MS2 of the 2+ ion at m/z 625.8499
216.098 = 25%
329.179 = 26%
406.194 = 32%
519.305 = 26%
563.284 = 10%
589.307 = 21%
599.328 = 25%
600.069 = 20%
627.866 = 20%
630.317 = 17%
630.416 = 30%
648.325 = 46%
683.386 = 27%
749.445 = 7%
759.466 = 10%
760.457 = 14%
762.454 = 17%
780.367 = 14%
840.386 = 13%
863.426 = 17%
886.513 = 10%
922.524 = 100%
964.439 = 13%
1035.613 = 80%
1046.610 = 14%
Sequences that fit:
1) SQLYEIELKK (99%)
Chemical formula: C57H95N13O18
Calculated mass: 1249.6918 Da
Precursor neutral mass: 1249.685 Da
Ion assignments: 922.524 is y7 | 1035.613 is y8 | 630.416 is y5 | 329.179 is b3 | 216.098 is b2 | 863.426 is b7 | 759.466 is y6

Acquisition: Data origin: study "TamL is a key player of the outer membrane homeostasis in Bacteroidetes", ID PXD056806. Sample organism: Flavobacterium johnsoniae. Sample conditions: medium: CYE medium. The digestion used trypsin. Acquired on timsTOF Pro.